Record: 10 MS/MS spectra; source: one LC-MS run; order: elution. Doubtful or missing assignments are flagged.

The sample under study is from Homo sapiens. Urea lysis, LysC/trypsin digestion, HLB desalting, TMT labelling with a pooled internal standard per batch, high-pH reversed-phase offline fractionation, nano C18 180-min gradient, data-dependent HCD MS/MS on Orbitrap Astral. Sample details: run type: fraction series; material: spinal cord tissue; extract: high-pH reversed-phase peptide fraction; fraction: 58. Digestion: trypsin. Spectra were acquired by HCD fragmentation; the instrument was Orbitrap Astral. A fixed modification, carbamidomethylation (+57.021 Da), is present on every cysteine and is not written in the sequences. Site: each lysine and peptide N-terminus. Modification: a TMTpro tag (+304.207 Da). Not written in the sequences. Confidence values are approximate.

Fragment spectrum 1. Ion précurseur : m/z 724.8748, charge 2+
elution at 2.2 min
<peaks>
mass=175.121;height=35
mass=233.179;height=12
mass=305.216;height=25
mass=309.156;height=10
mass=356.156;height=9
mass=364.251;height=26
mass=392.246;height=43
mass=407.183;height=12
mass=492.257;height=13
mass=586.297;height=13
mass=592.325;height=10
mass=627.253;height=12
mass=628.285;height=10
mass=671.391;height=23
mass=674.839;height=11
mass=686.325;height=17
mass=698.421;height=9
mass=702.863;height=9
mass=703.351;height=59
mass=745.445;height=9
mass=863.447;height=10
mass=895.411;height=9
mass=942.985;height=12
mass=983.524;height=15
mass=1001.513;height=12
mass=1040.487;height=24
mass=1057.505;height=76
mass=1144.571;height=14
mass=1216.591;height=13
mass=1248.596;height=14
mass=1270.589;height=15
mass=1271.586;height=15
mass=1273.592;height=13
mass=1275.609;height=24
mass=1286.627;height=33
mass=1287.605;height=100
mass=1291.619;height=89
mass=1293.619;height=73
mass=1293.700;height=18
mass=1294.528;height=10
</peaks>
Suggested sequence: SPQEGPTWSR
Chance of being right: 90%
Runners-up: none found
Assigned peaks:
- 175.12: y1
- 305.22: tag ion
- 364.25: a1
- 392.25: b1
- 686.33: y6-NH3
- 703.35: y6
- 1001.51: b7
- 1040.49: y9-NH3
- 1057.51: y9

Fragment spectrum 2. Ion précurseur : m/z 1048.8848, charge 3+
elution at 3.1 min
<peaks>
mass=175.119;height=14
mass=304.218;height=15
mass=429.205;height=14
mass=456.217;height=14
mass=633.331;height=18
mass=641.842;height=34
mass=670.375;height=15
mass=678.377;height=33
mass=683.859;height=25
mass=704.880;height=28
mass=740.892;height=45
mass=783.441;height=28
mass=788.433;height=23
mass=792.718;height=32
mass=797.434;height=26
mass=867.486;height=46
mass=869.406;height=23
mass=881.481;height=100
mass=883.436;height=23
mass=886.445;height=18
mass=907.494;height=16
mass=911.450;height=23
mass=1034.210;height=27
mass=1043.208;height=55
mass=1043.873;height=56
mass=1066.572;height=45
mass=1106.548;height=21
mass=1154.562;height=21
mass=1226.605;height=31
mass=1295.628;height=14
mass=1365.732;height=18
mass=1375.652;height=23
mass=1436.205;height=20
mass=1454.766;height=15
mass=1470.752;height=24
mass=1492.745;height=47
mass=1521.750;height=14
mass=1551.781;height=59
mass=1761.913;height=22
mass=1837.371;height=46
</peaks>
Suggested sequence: RAEGLGHEQTPLPAAQAQVQATGPEAGR
Chance of being right: 90%
Runners-up: none found
Assigned peaks:
- 175.12: y1
- 633.33: b9-NH3²⁺
- 641.84: b9²⁺
- 683.86: b10-NH3²⁺
- 740.89: b11²⁺
- 788.43: b12-H2O²⁺
- 797.43: b12²⁺
- 869.41: y9-NH3
- 881.48: b14²⁺
- 886.45: y9
- 1043.21: prec-NH3³⁺
- 1295.63: y13-NH3
- 1551.78: y16
- 1761.91: y18

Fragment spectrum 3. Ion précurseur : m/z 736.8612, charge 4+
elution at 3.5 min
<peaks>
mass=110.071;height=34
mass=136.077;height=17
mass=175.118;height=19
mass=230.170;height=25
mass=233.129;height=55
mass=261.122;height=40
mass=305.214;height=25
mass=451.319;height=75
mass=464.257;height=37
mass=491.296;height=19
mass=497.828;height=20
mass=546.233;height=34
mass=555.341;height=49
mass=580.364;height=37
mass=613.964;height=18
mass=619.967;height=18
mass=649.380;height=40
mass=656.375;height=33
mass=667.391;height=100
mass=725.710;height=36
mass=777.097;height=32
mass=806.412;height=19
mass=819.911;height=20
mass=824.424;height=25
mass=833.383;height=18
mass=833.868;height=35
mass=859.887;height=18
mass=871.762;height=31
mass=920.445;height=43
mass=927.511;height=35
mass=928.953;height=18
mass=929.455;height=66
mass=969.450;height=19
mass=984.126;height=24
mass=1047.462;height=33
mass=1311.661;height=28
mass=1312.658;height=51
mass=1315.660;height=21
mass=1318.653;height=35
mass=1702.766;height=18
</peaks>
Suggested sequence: KGSLDSDNDDSDCPYSEK
Chance of being right: 90%
Runners-up: none found
Assigned peaks:
- 136.08: Imm-Y
- 233.13: internal-PY-CO
- 261.12: internal-PY
- 305.21: tag ion
- 451.32: y1
- 464.26: y5²⁺
- 497.83: b4²⁺
- 555.34: b5²⁺
- 580.36: y2
- 649.38: y3-H2O
- 656.38: b7²⁺
- 667.39: y3
- 819.91: b10-NH3²⁺
- 920.45: b12-H2O²⁺
- 927.51: y5
- 929.46: b12²⁺

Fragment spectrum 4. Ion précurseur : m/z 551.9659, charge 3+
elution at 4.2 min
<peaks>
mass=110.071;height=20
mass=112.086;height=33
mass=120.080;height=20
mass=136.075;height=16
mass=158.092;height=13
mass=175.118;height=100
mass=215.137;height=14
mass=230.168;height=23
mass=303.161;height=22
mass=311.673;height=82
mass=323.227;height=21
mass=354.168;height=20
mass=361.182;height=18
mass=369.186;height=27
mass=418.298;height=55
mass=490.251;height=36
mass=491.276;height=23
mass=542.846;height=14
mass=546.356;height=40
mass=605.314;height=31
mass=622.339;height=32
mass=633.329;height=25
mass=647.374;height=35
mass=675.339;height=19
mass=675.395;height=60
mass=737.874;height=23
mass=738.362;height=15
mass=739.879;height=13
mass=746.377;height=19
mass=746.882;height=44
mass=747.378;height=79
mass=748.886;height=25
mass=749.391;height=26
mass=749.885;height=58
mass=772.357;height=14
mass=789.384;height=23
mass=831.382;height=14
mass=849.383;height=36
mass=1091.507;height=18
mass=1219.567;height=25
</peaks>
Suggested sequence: LQELEDQYRR
Chance of being right: 99%
Runners-up: none found
Assigned peaks:
- 112.09: Imm-R-NH3
- 136.08: Imm-Y
- 158.09: y1-NH3
- 175.12: y1
- 303.16: y4-NH3²⁺
- 311.67: y4²⁺
- 369.19: y5²⁺
- 418.30: b1
- 490.25: y7²⁺
- 546.36: b2
- 605.31: y4-NH3
- 622.34: y4
- 675.40: b3
- 849.38: y6-NH3
- 1091.51: y8-NH3
- 1219.57: y9-NH3

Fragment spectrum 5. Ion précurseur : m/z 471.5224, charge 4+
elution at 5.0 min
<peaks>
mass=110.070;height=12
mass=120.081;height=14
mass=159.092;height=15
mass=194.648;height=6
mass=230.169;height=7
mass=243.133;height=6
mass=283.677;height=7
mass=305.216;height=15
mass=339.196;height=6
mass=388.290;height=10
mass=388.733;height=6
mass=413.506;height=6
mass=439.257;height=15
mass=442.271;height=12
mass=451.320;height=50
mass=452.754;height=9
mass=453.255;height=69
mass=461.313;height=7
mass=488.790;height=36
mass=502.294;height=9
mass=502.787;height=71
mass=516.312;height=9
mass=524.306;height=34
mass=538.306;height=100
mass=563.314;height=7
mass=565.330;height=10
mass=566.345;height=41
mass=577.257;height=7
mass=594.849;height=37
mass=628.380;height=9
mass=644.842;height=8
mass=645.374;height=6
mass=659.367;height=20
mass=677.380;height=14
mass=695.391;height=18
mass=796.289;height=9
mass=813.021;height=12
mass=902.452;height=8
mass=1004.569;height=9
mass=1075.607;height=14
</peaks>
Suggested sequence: RDTVEVALEDK
Chance of being right: 99%
Runners-up: none found
Assigned peaks:
- 243.13: internal-LE
- 283.68: y2²⁺
- 305.22: tag ion
- 339.20: b3²⁺
- 388.73: b4²⁺
- 451.32: y1
- 453.26: b5²⁺
- 461.31: b1
- 502.79: b6²⁺
- 538.31: b7²⁺
- 566.35: y2
- 594.85: b8²⁺
- 645.37: y9-H2O²⁺
- 659.37: b9²⁺
- 677.38: y3-H2O
- 695.39: y3
- 1004.57: b6
- 1075.61: b7

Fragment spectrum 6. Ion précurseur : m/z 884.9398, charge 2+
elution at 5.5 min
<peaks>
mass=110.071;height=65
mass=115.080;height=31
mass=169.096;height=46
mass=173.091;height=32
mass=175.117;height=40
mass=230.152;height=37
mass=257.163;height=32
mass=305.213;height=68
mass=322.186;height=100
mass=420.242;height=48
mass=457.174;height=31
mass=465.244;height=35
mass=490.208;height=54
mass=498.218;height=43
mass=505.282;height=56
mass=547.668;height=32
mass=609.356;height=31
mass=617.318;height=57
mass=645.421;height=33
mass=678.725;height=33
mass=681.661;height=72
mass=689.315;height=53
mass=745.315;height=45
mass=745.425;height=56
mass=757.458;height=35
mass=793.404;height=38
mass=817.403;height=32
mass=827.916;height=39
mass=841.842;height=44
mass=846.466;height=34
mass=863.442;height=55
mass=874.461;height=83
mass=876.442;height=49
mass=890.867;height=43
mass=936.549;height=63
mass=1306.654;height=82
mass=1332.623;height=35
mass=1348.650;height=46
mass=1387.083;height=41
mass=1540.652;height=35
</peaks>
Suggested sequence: CLDDDTYMK
Chance of being right: 90%
Runners-up: none found
Assigned peaks:
- 305.21: tag ion
- 465.24: b1
- 745.43: y3
- 846.47: y4
- 876.44: prec-NH3²⁺

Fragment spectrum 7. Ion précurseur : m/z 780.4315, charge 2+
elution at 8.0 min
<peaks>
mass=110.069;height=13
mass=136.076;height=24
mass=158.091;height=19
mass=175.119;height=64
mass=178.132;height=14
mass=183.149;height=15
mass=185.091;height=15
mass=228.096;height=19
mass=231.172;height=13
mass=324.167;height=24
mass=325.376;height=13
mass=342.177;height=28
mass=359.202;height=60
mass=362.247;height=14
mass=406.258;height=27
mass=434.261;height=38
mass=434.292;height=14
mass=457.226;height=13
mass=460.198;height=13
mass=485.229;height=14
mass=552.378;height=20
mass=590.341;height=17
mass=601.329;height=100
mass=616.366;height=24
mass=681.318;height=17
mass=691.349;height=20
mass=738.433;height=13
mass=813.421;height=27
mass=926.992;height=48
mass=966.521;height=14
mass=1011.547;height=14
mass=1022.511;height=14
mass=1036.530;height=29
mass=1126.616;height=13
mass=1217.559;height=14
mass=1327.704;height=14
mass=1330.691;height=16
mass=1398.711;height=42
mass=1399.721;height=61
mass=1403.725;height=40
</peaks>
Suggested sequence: EVTIPDLEPSR
Chance of being right: 99%
Runners-up: none found
Assigned peaks:
- 158.09: y1-NH3
- 175.12: y1
- 342.18: y3-NH3
- 359.20: y3
- 406.26: a1
- 434.26: b1
- 601.33: y5
- 616.37: b3-H2O
- 813.42: y7
- 1126.62: y10

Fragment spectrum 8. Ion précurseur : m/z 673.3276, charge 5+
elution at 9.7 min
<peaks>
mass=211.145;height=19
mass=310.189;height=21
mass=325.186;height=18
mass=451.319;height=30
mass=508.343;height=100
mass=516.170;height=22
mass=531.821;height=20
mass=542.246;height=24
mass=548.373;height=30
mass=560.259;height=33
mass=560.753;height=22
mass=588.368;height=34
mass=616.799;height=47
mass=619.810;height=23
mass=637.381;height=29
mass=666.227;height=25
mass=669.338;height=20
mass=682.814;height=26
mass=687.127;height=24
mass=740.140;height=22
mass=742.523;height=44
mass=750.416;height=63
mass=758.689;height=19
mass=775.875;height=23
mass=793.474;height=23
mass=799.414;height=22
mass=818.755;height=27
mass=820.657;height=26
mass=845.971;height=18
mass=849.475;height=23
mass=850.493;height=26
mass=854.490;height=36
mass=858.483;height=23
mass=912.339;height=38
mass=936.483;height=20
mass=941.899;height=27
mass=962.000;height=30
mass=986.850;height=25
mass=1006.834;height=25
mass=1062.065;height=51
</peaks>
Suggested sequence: LTCAVGDGGNDVSMIQESDCGVGVEGK
Chance of being right: 60%
Runners-up: none found
Assigned peaks:
- 310.19: y3-H2O²⁺
- 451.32: y1
- 508.34: y2
- 637.38: y3
- 750.42: b4
- 775.88: y12-H2O²⁺
- 793.47: y5
- 849.48: b5

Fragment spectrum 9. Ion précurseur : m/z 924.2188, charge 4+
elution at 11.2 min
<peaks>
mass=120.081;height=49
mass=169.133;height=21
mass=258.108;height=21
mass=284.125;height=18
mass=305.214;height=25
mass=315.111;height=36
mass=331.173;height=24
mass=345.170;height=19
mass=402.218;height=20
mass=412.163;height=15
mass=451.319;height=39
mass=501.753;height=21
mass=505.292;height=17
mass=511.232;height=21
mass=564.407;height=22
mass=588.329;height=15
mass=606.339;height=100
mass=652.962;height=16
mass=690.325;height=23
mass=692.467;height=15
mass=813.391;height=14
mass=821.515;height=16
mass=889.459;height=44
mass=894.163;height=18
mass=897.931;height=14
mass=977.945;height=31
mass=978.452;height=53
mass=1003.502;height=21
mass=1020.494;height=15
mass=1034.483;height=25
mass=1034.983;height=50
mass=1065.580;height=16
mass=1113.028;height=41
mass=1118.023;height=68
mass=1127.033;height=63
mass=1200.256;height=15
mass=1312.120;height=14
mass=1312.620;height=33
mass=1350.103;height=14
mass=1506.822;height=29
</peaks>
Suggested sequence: EATPGEMENSITPGCPVIGVVNDNSEQLK
Chance of being right: 90%
Runners-up: none found
Assigned peaks:
- 284.13: internal-PGE
- 305.21: tag ion
- 315.11: internal-PGC
- 412.16: internal-PGCP
- 451.32: y1
- 505.29: b2
- 511.23: internal-PGCPV
- 564.41: y2
- 588.33: b3-H2O
- 606.34: b3
- 692.47: y3
- 821.52: y4
- 889.46: b6
- 1020.49: b7
- 1065.58: y17²⁺
- 1506.82: y11

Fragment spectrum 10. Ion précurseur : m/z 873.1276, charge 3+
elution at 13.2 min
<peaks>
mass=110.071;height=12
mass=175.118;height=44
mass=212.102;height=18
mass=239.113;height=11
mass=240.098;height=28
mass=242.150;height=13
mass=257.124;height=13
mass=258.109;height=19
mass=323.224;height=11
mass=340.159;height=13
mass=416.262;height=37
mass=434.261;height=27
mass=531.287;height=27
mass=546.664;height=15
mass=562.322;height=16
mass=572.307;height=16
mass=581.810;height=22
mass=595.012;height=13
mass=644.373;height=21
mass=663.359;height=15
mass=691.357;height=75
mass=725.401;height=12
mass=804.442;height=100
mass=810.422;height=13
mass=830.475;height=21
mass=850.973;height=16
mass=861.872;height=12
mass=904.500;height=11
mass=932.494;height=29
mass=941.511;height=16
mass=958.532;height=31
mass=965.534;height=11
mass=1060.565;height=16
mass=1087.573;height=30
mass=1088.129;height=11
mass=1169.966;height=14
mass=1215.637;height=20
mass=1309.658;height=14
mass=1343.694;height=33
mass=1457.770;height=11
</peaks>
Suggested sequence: EQELQQTLQQEQSVLDQLR
Chance of being right: 99%
Runners-up: none found
Assigned peaks:
- 175.12: y1
- 240.10: internal-QE-H2O
- 242.15: internal-LQ
- 257.12: internal-QQ
- 258.11: internal-QE
- 416.26: y3
- 434.26: b1
- 531.29: y4
- 562.32: b2
- 644.37: y5
- 663.36: a3
- 691.36: b3
- 804.44: b4
- 830.48: y7
- 904.50: a5
- 932.49: b5
- 941.51: y8-NH3
- 958.53: y8
- 1060.57: b6
- 1087.57: y9
- 1215.64: y10
- 1343.69: y11